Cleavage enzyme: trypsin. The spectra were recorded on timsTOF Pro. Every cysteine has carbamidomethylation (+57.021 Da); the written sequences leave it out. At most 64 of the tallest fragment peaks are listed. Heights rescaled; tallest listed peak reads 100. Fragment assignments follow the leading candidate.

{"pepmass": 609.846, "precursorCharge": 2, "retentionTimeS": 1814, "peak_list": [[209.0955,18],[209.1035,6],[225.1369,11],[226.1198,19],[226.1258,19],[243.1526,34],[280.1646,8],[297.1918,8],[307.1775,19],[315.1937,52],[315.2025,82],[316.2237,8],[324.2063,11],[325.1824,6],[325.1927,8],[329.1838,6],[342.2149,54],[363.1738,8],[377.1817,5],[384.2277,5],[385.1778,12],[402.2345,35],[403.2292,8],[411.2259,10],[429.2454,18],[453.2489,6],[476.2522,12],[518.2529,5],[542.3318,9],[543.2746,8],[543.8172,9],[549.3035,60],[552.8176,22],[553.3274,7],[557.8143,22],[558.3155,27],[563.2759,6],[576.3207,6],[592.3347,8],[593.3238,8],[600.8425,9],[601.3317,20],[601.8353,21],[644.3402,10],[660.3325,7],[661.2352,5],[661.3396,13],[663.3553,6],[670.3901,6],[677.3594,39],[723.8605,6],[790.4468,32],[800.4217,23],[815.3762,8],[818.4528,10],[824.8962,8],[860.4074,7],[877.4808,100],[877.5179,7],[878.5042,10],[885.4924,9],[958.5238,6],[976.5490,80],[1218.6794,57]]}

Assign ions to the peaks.
y3+	315.20
y4+	402.23
y5+	549.30
y6+	677.36
y7+	790.45
y8+	877.48
y9+	976.55
y10++	552.82
b3+	342.21
b4+	429.25
b5+	542.33
b6+	670.39
y3-H2O+	297.19
y4-H2O+	384.23
y6-NH3+	660.33
y10-H2O++	543.82
b2-H2O+	225.14
b2-NH3+	226.12
b3-H2O+	324.21
b3-NH3+	325.18
b7-NH3+	800.42
precursor-H2O++	600.84
precursor-NH3++	601.33
precursor+	1218.68
int SLQ	329.18
int SLQF	476.25
precursor-NH3++ 13C	601.84

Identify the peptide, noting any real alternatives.
NKVSLQFSPAK (confidence 0.99)

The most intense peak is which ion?
The annotation at m/z 877.4808 is y8+, which stands for the last 8 residues (SLQFSPAK), charge 1+.

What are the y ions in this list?
y3, y4, y5, y6, y7, y8, y9 and y10.

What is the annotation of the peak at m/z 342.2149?
m/z 342.2149 is labelled b3+, which refers to the first 3 residues (NKV), charge 1+.